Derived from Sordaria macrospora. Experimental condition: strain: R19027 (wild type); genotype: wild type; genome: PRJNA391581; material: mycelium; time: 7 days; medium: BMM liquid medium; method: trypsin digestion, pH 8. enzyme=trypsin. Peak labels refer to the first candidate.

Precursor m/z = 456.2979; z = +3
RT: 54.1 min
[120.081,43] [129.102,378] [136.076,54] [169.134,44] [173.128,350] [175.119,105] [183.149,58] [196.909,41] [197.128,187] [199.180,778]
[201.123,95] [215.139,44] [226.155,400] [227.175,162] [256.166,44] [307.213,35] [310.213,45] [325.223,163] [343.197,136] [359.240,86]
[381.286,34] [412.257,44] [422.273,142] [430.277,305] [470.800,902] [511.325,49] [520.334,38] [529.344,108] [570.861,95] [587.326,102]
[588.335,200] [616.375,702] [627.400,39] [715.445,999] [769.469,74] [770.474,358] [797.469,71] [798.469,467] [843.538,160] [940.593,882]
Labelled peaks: y1+ +R at 175.12 | y3+ +AL at 359.24 | y4+ +A at 430.28 | y5+ +V at 529.34 | y6+ +S at 616.38 | y7+ +V at 715.45 | y8+ +K at 843.54 | y8++ at 422.27 | y9+ +P at 940.59 | y9++ at 470.80 | y10++ +V at 520.33 | y11++ +T at 570.86 | y12++ +L at 627.40 | b2+ +LL at 227.18 | y10-H2O++ at 511.33 | b3-H2O+ at 310.21 | a2+ at 199.18 | int. VP-CO at 169.13 | int. TV-CO at 173.13 | int. VP at 197.13 | int. TV at 201.12 | int. LT at 215.14 | int. PK at 226.16 | int. AAL at 256.17 | int. VPK at 325.22 | int. PKVS at 412.26
Putative peptide: LLTVPKVSVAALR - confident, 99%
Modifications: none
Elemental formula: C63H115N17O16
Theoretical neutral mass: 1365.8708 Da
Precursor error: +0.8 ppm
Intensity explained: 77%
Backbone bonds with an ion: 11 of 12
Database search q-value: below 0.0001
From protein: Large ribosomal subunit protein uL15/eL18 domain-containing protein (SMACR_06165, A0A8S8ZWQ9)
Precursor neutral mass: 1365.872 Da
Order not shown by the fragments: A11-L12